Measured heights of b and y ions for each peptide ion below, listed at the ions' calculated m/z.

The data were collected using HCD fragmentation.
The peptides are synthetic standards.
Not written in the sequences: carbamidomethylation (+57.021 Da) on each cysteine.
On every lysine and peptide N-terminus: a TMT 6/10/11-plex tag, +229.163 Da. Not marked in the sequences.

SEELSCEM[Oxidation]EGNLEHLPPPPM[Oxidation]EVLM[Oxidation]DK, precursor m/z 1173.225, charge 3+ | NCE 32
376.276(19) y1+;
446.245(3) b2+;
491.303(3) y2+;
575.287(8) b3+;
660.841(17) y9++;
688.371(14) b4+;
709.367(14) y10++;
751.422(3) y4+;
757.893(97) y11++;
775.404(6) b5+;
945.906(100) b14++;
1002.448(53) b15++;
1050.974(8) b16++;
1064.477(8) b7+;
1099.501(3) b17++;
1320.674(6) y9+;
1417.727(6) y10+;
1514.780(25) y11+;
1624.703(3) b12+;
1753.746(8) b13+

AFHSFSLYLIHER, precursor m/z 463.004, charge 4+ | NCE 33
175.119(32) y1+;
221.114(42) y3++;
277.656(12) y4++;
293.171(25) b3++;
301.207(18) b1+;
304.162(20) y2+;
334.198(4) y5++;
336.687(24) b4++;
410.221(22) b5++;
415.730(6) y6++;
441.220(100) y3+;
448.276(62) b2+;
453.737(67) b6++;
510.279(34) b7++;
515.788(22) y8++;
554.305(62) y4+;
585.335(10) b3+;
591.811(18) b8++;
667.389(32) y5+;
672.367(8) b4+;
830.452(21) y6+;
1019.551(3) b7+;
1030.568(5) y8+

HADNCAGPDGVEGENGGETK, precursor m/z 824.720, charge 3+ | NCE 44
277.150(27) b3++;
334.172(41) b4++;
367.229(88) b1+;
376.276(72) y1+;
414.187(45) b5++;
438.266(35) b2+;
449.706(8) b6++;
477.323(88) y2+;
478.216(7) b7++;
553.293(100) b3+;
584.256(6) b9++;
606.366(20) y3+;
663.387(27) y4+;
667.336(86) b4+;
720.409(44) y5+;
827.367(54) b5+;
834.452(18) y6+;
898.404(48) b6+;
955.425(56) b7+;
1020.516(23) y8+;
1149.558(8) y9+;
1167.505(11) b9+;
1224.526(8) b10+

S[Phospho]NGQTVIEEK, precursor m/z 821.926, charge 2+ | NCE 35
376.276(100) y1+;
397.169(25) b1+;
505.318(72) y2+;
511.211(4) b2+;
568.233(9) b3+;
634.361(73) y3+;
696.292(12) b4+;
747.445(78) y4+;
846.513(29) y5+;
896.408(4) b6+;
947.561(33) y6+;
1009.492(6) b7+;
1075.620(6) y7+;
1132.641(14) y8+;
1138.534(5) b8+;
1246.684(8) y9+

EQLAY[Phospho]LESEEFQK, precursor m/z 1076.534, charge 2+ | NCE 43
359.213(91) b1+;
376.276(62) y1+;
487.271(100) b2+;
504.334(28) y2+;
600.355(59) b3+;
651.403(26) y3+;
671.393(66) b4+;
780.445(13) y4+;
909.488(6) y5+;
914.422(27) b5+;
996.520(11) y6+;
1125.562(6) y7+;
1156.549(6) b7+;
1238.647(7) y8+

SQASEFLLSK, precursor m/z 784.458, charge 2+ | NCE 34
317.202(56) b1+;
376.276(66) y1+;
445.261(60) b2+;
463.308(100) y2+;
516.298(43) b3+;
576.392(54) y3+;
603.330(28) b4+;
689.476(30) y4+;
732.373(62) b5+;
836.544(27) y5+;
879.441(47) b6+;
965.587(11) y6+;
992.525(39) b7+;
1052.619(18) y7+;
1105.609(22) b8+;
1123.656(13) y8+;
1192.641(8) b9+;
1251.715(6) y9+

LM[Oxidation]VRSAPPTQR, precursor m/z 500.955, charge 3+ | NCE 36
175.119(73) y1+;
251.143(5) y4++;
299.669(47) y5++;
303.178(4) y2+;
343.254(14) b1+;
373.233(13) b4++;
404.225(3) y3+;
416.749(6) b5++;
452.268(100) b6++;
456.754(4) y8++;
490.290(15) b2+;
500.794(7) b7++;
506.288(12) y9++;
549.321(2) b8++;
579.806(2) y10++;
589.358(5) b3+;
598.331(70) y5+;
599.844(10) b9++;
663.874(7) b10++;
669.368(22) y6+;
756.400(30) y7+

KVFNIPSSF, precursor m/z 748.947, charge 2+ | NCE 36
166.086(5) y1+;
253.118(7) y2+;
340.150(3) y3+;
437.203(13) y4+;
474.308(100) b4++;
530.850(30) b5++;
579.376(2) b6++;
587.428(10) b1+;
622.892(6) b7++;
666.408(1) b8++;
686.497(5) b2+;
833.565(4) b3+;
947.608(30) b4+;
1060.692(8) b5+

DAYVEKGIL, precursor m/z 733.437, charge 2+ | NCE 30
345.197(58) b1+;
416.234(27) b2+;
579.298(28) b3+;
582.837(34) b6++;
611.348(54) b7++;
659.465(27) y4+;
667.890(100) b8++;
678.366(21) b4+;
788.508(16) y5+;
807.409(19) b5+;
887.576(12) y6+;
1050.640(10) y7+;
1121.677(12) y8+

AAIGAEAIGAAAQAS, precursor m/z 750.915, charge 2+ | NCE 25
106.050(8) y1+;
301.207(4) b1+;
305.146(44) y3+;
372.244(4) b2+;
376.183(20) y4+;
447.220(12) y5+;
485.328(12) b3+;
575.278(20) y7+;
613.387(12) b5+;
688.362(8) y8+;
742.430(56) b6+;
813.467(92) b7+;
926.551(100) b8+;
983.572(24) b9+;
1054.609(56) b10+;
1125.646(52) b11+;
1196.684(52) b12+

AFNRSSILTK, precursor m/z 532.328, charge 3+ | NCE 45
301.207(58) b1+;
359.714(16) b4++;
376.276(68) y1+;
403.230(4) b5++;
446.746(15) b6++;
448.276(47) b2+;
477.323(100) y2+;
503.288(12) b7++;
559.830(7) b8++;
562.319(31) b3+;
574.353(3) y8++;
590.407(68) y3+;
610.353(3) b9++;
647.888(4) y9++;
718.420(3) b4+;
805.452(3) b5+;
877.556(15) y6+;
892.484(8) b6+;
1005.568(6) b7+;
1118.652(3) b8+;
1219.700(2) b9+

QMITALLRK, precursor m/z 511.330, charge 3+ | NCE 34
323.234(31) y3++;
358.229(46) b1+;
376.276(100) y1+;
465.819(8) y6++;
489.269(35) b2+;
522.361(27) y7++;
578.857(52) b8++;
602.353(32) b3+;
703.401(46) b4+;
774.438(92) b5+;
887.522(32) b6+;
1000.606(7) b7+